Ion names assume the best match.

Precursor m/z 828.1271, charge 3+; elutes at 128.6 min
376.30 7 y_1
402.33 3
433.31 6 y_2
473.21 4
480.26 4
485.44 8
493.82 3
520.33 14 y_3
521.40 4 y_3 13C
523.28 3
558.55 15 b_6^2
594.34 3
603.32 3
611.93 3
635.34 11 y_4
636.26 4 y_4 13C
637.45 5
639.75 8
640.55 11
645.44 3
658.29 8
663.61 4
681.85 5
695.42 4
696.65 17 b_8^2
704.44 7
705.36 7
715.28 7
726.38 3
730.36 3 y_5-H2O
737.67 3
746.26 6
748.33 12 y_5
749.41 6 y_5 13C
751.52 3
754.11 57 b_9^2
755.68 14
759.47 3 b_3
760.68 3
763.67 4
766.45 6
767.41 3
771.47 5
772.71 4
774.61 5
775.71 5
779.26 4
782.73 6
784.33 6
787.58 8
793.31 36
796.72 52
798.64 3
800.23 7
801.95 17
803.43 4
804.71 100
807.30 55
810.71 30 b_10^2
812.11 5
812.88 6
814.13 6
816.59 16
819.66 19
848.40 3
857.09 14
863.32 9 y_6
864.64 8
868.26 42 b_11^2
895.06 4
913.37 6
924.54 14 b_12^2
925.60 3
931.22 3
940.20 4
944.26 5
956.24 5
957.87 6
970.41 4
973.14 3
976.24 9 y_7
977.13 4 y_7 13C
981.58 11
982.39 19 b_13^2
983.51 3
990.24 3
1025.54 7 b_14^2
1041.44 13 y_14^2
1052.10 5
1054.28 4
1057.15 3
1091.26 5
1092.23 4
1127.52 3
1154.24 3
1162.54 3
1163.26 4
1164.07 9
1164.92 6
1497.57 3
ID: [TMT6plex]-GDK[TMT6plex]QVEYLDLDLDSGK[TMT6plex], very high, 99%
Matched intensity: 32%
Backbone bonds with an ion: 11 of 15
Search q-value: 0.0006
Organism: Homo sapiens
Neutral mass: 2481.359 Da
Residues whose order the peaks leave open: G1-D2, Q4-E6, Y7-L8

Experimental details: Sample from Homo sapiens. Recorded for this sample: run type: fraction series; material: hiPSC-derived pancreatic endocrine cells and adult pancreatic islets (mixed in TMT pool); extract: basic pH reversed-phase peptide fraction. The enzyme used for digestion was trypsin. Instrument: Orbitrap Fusion; fragmentation: CID. Expect fragment mass errors of up to 0.5 m/z.